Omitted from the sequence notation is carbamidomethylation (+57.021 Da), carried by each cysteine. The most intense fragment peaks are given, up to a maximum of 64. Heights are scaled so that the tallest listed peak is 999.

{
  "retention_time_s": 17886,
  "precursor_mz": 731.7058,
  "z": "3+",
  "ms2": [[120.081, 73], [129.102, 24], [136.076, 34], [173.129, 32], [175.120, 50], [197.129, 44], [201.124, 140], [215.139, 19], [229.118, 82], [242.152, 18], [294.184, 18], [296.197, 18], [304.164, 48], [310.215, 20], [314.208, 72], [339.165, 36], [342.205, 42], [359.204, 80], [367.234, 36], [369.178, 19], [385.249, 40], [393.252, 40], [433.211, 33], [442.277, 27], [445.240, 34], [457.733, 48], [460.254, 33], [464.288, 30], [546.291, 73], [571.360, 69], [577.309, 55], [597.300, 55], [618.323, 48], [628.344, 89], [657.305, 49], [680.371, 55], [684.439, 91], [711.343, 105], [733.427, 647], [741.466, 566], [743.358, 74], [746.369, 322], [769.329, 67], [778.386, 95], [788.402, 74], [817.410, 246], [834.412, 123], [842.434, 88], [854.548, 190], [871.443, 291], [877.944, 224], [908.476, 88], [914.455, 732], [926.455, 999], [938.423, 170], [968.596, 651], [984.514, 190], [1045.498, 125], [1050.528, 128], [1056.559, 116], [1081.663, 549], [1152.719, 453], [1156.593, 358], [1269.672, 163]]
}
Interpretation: DLLPSLFVDSGLPAAELEER + a sodium ion in place of a proton (+21.982 Da) (site open)
Chance of being right: 90%
Precursor neutral mass: 2192.096 Da
Interpreted peaks:
926.455 → y(17)²⁺
914.455 → y(8)
746.369 → y(6)
817.410 → y(7)
877.944 → y(16)²⁺
201.124 → a(2)
834.412 → y(15)²⁺
229.118 → b(2)
546.291 → y(4)
120.081 → F immonium
314.208 → a(3)
175.120 → y(1)
457.733 → y(8)²⁺
304.164 → y(2)
342.205 → b(3)
433.211 → y(3)
369.178 → PAAE internal

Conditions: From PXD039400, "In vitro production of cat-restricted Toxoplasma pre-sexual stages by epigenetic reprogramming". Organisms in this study: Homo sapiens and Toxoplasma gondii RH. Recorded for this sample: strain: RH AP2XII-1 mAID / AP2XI-2 mAID; material: infected human foreskin fibroblast cells; genotype: AP2XII-1 and AP2XI-2 conditional double knockdown (auxin-inducible degron); treatment: indole-3-acetic acid (AP2 depletion); time: 48 h; medium: DMEM with 10% fetal bovine serum. The digest was prepared with trypsin. Recorded on Q Exactive HF.